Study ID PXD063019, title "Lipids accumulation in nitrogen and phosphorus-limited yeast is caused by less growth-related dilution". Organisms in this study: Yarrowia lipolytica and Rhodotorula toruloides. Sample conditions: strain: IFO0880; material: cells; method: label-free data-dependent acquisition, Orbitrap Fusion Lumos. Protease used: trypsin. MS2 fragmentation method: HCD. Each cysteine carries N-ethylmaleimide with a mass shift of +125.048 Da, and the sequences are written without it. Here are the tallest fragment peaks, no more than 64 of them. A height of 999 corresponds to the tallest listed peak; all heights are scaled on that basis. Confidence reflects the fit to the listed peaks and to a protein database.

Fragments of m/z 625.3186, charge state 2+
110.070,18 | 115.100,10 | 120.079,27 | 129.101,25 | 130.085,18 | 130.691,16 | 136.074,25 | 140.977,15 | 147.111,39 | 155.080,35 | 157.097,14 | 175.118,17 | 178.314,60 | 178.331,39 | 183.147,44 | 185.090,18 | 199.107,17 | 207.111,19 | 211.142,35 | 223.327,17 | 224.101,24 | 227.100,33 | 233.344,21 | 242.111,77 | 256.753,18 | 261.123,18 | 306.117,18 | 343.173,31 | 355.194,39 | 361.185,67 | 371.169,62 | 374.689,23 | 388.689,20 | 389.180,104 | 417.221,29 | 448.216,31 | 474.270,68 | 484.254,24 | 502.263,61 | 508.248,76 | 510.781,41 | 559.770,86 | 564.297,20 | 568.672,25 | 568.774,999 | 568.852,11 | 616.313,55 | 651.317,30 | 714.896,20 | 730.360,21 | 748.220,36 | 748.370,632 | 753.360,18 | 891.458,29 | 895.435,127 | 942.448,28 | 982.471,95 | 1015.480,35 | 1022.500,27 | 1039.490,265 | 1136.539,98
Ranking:
* IPGSFPSFGGGAR [firm]
PTMs: none | Elemental formula: C57H84N16O16 | Mass error: -2.0 ppm | Intensity explained: 77% | Bonds covered: 8 of 12 | Order taken from the database: S7-F8, G9-A12
Ion assignments: 120.079 [imm. F]; 155.080 [internal-PG]; 157.097 [internal-PS-CO]; 175.118 [y(1)]; 183.147 [a(2)]; 185.090 [internal-PS]; 211.142 [b(2)]; 224.101 [internal-PGS-H2O]; 242.111 [internal-PGS]; 343.173 [y(4)-NH3]; 355.194 [b(4)]; 374.689 [y(8)²⁺]; 389.180 [internal-PGSF]; 417.221 [y(5)]; 448.216 [y(9)²⁺]; 474.270 [a(5)]; 484.254 [b(5)-H2O]; 502.263 [b(5)]; 559.770 [y(12)-H2O²⁺]; 568.774 [y(12)²⁺]; 616.313 [p-H2O²⁺]; 651.317 [y(7)]; 730.360 [y(8)-H2O]; 748.370 [y(8)]; 895.435 [y(9)]; 982.471 [y(10)]; 1039.490 [y(11)]; 1136.539 [y(12)]